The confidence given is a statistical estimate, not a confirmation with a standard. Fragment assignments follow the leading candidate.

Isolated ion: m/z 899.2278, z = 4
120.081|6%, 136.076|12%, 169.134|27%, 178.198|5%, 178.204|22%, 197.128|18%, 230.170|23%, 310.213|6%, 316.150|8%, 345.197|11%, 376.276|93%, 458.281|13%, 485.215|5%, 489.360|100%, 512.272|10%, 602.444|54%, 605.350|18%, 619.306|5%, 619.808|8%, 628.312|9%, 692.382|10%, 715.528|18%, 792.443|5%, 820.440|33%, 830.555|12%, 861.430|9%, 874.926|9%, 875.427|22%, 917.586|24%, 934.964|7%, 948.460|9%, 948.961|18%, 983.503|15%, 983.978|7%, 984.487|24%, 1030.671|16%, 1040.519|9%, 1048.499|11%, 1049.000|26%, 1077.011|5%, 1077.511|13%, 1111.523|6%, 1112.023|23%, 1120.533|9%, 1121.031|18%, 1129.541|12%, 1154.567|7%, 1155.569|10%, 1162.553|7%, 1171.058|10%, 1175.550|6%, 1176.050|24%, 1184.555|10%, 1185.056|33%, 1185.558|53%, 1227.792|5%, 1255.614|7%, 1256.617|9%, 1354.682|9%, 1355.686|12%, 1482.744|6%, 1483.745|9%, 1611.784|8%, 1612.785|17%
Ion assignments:
ion	m/z
y1 +K[TMT6plex]	376.276
y2 +L	489.360
y3 +L	602.444
y4 +L	715.528
y5 +D	830.555
y6 +S	917.586
y7 +L	1030.671
b1 +[TMT6plex]-D	345.197
b2 +I	458.281
b3 +F	605.350
b4 +S	692.382
b5 +Q	820.440
b6 +Y	983.503
b7 +G	1040.519
b8 +N	1154.567
b9 +T	1255.614
b10 +V	1354.682
b11 +Q	1482.744
b12 +E	1611.784
b13++ +H	874.926
b14++ +F	948.460
b15++ +A	983.978
b16++ +E	1048.499
b17++ +G	1077.011
b18++ +S	1120.533
b19++ +Q	1184.555
b18-H2O++	1111.523
b18-NH3++	1112.023
b19-H2O++	1175.550
b19-NH3++	1176.050
a5	792.443
internal-PV-CO	169.134
internal-PV	197.128
internal-PVL	310.213
internal-LSD	316.150
internal-EHFA	485.215
internal-PVLSD	512.272
immonium F	120.081
immonium Y	136.076
cleaved tag	230.170
b14++ isotope	948.961
b16++ isotope	1049.000
b18++ isotope	1121.031
b8 isotope	1155.569
b9 isotope	1256.617
b10 isotope	1355.686
b11 isotope	1483.745
First choice: [TMT6plex]-DIFSQYGNTVQEHFAEGSQPVLSDLLLK[TMT6plex] [confident]
Modifications: a TMT 6/10/11-plex tag on the N-terminus and a TMT 6/10/11-plex tag on K28
Precursor error: +0.1 ppm
Intensity explained: 75%
Source protein: UDP-glucuronosyltransferase 3A1 (Ugt3a1, Q3UP75)
Residues: 216-243
Species: Mus musculus
Precursor neutral mass: 3592.882 Da
Order not fixed by the main ion series: P20-V21

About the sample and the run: Sample source (organism): Mus musculus. The protease here was trypsin. Measured on Orbitrap Fusion Lumos (HCD).